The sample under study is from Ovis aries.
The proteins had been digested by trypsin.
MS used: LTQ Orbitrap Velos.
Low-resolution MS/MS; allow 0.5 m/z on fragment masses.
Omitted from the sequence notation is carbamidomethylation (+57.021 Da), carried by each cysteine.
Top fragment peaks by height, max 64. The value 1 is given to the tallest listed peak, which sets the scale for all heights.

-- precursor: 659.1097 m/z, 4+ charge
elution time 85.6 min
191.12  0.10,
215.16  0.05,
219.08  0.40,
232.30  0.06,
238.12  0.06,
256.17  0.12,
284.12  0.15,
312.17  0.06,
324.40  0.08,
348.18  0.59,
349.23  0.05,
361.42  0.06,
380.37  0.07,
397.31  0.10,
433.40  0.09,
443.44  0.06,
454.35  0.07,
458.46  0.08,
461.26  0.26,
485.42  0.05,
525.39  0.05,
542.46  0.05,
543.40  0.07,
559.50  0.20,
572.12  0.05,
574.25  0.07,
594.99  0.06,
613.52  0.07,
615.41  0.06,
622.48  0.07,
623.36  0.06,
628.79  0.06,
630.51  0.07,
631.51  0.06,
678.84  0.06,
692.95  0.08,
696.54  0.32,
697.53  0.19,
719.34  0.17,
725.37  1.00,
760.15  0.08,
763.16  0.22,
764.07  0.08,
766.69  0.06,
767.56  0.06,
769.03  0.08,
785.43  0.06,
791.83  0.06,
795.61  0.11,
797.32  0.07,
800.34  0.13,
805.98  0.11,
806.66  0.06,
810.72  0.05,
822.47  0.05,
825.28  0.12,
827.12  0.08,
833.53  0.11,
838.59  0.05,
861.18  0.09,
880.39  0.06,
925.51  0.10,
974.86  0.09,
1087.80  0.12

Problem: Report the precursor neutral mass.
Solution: The value is 2632.410 Da, the product of (m/z − 1.00728) and 4.

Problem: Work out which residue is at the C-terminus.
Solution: Arginine (R).

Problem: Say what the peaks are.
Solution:
* 232.30 = y2 +GR
* 458.46 = y4 +LL
* 559.50 = y5 +T
* 696.54 = y6 +H
* 795.61 = y7 +V
* 825.28 = y14 2+
* 925.51 = y16 2+ +EA
* 974.86 = y17 2+ +V
* 725.37 = y20 3+ +PGA
* 763.16 = y21 3+ +L
* 805.98 = y22 3+ +E
* 219.08 = b2 +M[Oxidation]A
* 348.18 = b3 +E
* 461.26 = b4 +L
* 615.41 = b6 +PG
* 785.43 = b8 +AV
* 215.16 = y2-NH3
* 191.12 = a2

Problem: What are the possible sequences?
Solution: M[Oxidation]AELPGAVEALQKVQEQVHTLLGR (prob. 99%)

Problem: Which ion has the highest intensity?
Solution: The m/z 725.37 peak is y20 3+, meaning the last 20 residues (PGAVEALQKVQEQVHTLLGR), charge 3+.

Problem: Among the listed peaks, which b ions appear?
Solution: b2, b3, b4, b6 and b8.

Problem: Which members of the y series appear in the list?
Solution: y2, y4, y5, y6, y7, y14, y16, y17, y20, y21 and y22.

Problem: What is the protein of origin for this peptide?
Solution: Cytoskeleton-associated protein 4 (JEQ12_014754, A0A836AKH0), residues 487 to 510 (shared; other genes: 1).